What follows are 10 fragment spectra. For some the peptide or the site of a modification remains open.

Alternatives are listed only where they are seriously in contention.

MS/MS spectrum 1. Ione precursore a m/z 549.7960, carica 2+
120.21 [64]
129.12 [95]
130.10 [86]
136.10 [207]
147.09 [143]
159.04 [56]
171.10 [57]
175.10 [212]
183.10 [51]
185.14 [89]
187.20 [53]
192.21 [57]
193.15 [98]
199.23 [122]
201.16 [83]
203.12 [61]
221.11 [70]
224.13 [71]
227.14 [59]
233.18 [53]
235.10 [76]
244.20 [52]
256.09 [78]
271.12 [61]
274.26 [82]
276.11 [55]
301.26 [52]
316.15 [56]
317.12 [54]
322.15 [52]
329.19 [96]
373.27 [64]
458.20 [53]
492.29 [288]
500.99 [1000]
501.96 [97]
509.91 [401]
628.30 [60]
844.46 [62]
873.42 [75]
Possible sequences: no peptide assigned
Measured neutral mass: 1097.577 Da

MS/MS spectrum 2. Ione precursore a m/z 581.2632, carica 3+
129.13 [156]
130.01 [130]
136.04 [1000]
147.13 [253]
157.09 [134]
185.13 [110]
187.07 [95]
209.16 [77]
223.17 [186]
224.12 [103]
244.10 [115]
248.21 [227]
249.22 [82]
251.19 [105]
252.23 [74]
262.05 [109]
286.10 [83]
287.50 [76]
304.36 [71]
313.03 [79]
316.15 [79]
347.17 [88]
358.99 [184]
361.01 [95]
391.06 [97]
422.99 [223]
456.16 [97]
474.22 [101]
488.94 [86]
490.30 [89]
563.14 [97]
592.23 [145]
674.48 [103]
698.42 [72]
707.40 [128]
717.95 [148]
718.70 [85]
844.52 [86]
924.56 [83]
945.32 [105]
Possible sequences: unassigned
Measured neutral mass: 1740.768 Da

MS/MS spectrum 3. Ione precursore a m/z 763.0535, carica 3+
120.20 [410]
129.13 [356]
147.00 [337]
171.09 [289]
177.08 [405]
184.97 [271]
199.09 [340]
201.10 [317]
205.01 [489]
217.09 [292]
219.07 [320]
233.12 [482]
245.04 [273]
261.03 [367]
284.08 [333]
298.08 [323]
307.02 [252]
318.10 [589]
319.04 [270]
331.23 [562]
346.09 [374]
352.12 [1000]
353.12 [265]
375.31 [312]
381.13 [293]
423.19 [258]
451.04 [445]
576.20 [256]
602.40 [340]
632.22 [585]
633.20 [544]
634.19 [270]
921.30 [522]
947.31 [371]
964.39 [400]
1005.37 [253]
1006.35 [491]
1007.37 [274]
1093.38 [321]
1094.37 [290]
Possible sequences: no reliable match
Measured neutral mass: 2286.139 Da

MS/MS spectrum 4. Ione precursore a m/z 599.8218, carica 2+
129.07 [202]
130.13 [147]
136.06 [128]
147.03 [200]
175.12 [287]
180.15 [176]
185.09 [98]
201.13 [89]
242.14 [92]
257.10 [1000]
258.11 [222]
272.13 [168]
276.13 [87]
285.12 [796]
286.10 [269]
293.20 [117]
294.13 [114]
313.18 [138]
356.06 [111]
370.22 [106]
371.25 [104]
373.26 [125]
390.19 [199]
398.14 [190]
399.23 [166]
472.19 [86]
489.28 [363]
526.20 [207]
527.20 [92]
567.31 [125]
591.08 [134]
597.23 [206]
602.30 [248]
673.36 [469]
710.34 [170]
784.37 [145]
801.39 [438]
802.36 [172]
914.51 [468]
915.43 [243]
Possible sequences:
- LGIIQALFS[Phospho]R as its M+1 isotope (confidence 85%)
- LGIIQ[Deamidated]ALFS[Phospho]R (confidence 10%)
Deamidation and a 13C precursor both add about 1 Da.
Measured neutral mass: 1197.629 Da (M+1 peak)
Interpreted peaks, assuming the first:
| m/z | ion |
|---|---|
| 175.12 | y1 |
| 472.19 | y3-17 |
| 489.28 | y3 |
| 602.30 | y4 |
| 673.36 | y5 |
| 784.37 | y6-17 |
| 801.39 | y6 |
| 802.36 | y6 13C |
| 914.51 | y7 |
| 915.43 | y7 13C |

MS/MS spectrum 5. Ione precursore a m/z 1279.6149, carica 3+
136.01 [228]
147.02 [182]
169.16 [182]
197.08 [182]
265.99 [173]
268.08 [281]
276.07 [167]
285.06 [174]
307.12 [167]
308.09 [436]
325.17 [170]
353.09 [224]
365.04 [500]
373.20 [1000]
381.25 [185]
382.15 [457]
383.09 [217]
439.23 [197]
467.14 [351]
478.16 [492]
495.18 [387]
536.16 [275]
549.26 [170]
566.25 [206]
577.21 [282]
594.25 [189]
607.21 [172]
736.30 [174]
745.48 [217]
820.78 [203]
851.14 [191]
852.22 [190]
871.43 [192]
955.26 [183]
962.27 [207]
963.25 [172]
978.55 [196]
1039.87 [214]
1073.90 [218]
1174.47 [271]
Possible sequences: unknown
Measured neutral mass: 3835.823 Da

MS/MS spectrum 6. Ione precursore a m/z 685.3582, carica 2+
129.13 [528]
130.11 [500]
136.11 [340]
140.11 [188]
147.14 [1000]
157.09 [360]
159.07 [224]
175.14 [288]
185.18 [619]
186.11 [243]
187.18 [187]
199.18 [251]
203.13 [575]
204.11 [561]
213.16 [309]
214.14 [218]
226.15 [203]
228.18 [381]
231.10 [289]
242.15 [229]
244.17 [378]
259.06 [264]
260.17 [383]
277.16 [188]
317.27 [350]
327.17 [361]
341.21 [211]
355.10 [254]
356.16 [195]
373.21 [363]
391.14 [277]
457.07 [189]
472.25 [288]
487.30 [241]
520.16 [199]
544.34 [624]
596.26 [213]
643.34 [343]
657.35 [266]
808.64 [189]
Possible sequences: unknown
Measured neutral mass: 1368.702 Da

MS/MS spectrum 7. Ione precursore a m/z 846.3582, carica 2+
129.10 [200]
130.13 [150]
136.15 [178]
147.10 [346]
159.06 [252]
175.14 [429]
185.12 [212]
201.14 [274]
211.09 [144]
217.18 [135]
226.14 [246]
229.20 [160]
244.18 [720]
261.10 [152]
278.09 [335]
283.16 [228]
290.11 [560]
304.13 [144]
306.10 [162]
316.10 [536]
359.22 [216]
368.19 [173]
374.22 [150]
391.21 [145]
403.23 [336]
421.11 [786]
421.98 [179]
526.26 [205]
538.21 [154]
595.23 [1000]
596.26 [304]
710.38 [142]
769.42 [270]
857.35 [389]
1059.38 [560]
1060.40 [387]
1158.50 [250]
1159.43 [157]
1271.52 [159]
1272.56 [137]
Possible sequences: no peptide assigned
Measured neutral mass: 1690.702 Da

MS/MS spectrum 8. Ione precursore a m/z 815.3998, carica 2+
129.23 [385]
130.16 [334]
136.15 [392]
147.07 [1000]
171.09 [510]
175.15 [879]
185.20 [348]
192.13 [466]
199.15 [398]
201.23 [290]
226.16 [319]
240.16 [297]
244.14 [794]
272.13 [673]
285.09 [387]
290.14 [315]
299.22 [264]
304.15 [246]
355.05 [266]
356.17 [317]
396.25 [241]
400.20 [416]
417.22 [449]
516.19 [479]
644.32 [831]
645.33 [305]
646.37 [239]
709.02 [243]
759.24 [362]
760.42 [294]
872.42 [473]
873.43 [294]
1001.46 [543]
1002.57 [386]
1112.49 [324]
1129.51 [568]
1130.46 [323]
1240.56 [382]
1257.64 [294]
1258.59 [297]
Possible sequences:
- QKELEEIY[Phospho]MLPR as its M+1 isotope (confidence 99%)
Measured neutral mass: 1628.785 Da (M+1 peak)
Interpreted peaks:
| m/z | ion |
|---|---|
| 175.15 | y1 |
| 240.16 | b2-17 |
| 272.13 | y2 |
| 516.19 | y4 |
| 759.24 | y5 |
| 872.42 | y6 |
| 873.43 | y6 13C |
| 1001.46 | y7 |
| 1002.57 | y7 13C |
| 1130.46 | y8 |

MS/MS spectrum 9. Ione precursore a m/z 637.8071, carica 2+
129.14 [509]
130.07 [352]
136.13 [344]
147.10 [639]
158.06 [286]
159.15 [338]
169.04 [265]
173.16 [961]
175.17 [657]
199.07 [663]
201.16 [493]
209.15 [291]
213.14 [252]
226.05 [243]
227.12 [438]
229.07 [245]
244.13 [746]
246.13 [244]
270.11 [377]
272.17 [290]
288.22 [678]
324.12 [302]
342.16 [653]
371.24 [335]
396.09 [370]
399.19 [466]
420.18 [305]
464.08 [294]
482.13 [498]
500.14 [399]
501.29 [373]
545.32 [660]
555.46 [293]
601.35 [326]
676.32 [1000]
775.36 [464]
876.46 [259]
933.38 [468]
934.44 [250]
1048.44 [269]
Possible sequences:
- C[Carbamidomethyl]T[Phospho]GTVFQLLR (confidence 99%)
Measured neutral mass: 1273.600 Da
Interpreted peaks:
| m/z | ion |
|---|---|
| 158.06 | y1-17 |
| 175.17 | y1 |
| 244.13 | b2-98 |
| 270.11 | y2-18 |
| 288.22 | y2 |
| 324.12 | b2-18 |
| 342.16 | b2 |
| 371.24 | a3 |
| 399.19 | b3 |
| 482.13 | b4-18 |
| 500.14 | b4 |
| 676.32 | y5 |
| 775.36 | y6 |
| 876.46 | y7 |
| 933.38 | y8 |
| 934.44 | y8 13C |

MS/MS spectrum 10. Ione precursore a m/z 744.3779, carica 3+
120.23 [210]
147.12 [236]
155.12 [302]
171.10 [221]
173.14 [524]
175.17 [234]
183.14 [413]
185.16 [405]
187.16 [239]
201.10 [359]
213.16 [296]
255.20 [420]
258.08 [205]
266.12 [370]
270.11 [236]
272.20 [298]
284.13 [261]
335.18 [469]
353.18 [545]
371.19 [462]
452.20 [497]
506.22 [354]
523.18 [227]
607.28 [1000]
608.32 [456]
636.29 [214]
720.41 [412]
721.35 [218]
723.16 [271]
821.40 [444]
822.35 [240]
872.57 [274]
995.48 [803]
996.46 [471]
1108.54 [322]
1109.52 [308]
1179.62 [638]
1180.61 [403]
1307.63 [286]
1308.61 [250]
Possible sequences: no reliable match
Measured neutral mass: 2230.112 Da

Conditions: The sample material stems from Mus musculus. MS/MS acquired on Orbitrap Fusion Lumos. Expect fragment mass errors of up to 0.5 m/z.